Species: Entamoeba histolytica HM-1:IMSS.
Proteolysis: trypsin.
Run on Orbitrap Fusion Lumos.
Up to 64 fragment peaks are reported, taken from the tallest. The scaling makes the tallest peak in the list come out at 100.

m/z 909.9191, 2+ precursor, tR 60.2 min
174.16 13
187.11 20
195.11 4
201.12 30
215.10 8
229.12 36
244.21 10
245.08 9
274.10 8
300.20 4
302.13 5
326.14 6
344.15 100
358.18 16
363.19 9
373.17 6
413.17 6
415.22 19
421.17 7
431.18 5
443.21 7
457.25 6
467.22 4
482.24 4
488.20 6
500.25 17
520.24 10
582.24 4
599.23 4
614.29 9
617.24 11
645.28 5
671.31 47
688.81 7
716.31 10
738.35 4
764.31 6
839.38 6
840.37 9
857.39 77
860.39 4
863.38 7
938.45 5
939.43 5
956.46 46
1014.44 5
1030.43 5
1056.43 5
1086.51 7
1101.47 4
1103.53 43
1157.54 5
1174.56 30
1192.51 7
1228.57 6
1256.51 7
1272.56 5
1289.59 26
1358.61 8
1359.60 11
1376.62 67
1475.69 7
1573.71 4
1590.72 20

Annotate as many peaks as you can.
363.19 is y3 +SEK | 500.25 is y4 +H | 614.29 is y5 +N | 671.31 is y6 +G | 857.39 is y7 +W | 956.46 is y8 +V | 1103.53 is y9 +F | 1174.56 is y10 +A | 1289.59 is y11 +D | 1376.62 is y12 +S | 688.81 is y12²⁺ | 1475.69 is y13 +V | 738.35 is y13²⁺ | 1590.72 is y14 +D | 860.39 is y15²⁺ +E | 229.12 is b2 +VE | 344.15 is b3 +D | 443.21 is b4 +V | 645.28 is b6 +SD | 716.31 is b7 +A | 863.38 is b8 +F | 482.24 is y4-H2O | 839.38 is y7-H2O | 840.37 is y7-NH3 | 938.45 is y8-H2O | 939.43 is y8-NH3 | 1086.51 is y9-NH3 | 1157.54 is y10-NH3 | 1272.56 is y11-NH3 | 1358.61 is y12-H2O | 1359.60 is y12-NH3 | 326.14 is b3-H2O | 201.12 is a2 | 415.22 is a4 | 187.11 is internal-VS | 215.10 is internal-DV | 245.08 is internal-ED | 274.10 is internal-SDA | 302.13 is internal-DVS | 373.17 is internal-VSDA | 421.17 is internal-SDAF | 431.18 is internal-EDVS

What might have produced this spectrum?
VEDVSDAFVWGNHSEK 99%

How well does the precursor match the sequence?
Error +0.9 ppm vs. calculated m/z 909.9183.